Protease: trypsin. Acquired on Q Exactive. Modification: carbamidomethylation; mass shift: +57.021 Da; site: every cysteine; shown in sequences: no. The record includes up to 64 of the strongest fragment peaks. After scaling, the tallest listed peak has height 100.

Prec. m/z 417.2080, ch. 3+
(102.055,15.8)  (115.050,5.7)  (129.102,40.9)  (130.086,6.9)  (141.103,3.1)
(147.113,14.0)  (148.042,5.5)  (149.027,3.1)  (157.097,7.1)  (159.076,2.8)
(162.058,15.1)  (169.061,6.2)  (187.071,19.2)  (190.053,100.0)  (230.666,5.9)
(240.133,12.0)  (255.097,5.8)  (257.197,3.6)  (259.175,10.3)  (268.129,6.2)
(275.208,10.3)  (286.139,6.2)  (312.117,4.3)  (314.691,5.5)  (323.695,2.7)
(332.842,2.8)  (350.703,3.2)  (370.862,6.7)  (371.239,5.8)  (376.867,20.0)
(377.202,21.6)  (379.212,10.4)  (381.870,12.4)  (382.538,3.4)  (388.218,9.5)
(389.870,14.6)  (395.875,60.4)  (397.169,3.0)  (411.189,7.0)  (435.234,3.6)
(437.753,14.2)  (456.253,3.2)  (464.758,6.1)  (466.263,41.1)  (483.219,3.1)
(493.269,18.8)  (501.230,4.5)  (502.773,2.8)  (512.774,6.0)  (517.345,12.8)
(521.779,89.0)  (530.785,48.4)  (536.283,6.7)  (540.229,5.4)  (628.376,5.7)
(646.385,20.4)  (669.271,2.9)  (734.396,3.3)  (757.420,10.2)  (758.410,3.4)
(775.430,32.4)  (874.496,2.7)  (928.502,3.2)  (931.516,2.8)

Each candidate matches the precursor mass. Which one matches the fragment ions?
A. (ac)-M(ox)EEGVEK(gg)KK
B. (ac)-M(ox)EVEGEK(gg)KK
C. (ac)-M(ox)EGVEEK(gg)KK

Answer: C

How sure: fairly confident
Peak labels:
E immonium 102.055
y1-H2O 129.102
y1-NH3 130.086
y1 147.113
int GV 157.097
int EG-CO 159.076
a1 162.058
int EG-H2O 169.061
int EG 187.071
b1 190.053
b2-CH4SO 255.097
y2-H2O 257.197
y3++ 259.175
int EGV-H2O 268.129
y2 275.208
int EGV 286.139
b3-CH4SO 312.117
y4-H2O++ 314.691
y4++ 323.695
int K(gg)K 371.239
y5-H2O++ 379.212
y5++ 388.218
precursor-CH4SO+++ 395.875
b4-CH4SO 411.189
y6++ 437.753
y7++ 466.263
int EEK(gg)-H2O 483.219
int EEK(gg) 501.230
y3 517.345
y8-H2O++ 521.779
y8++ 530.785
b5-CH4SO 540.229
y4-H2O 628.376
y4 646.385
b6-CH4SO 669.271
y5-H2O 757.420
y5 775.430
y6 874.496
y7 931.516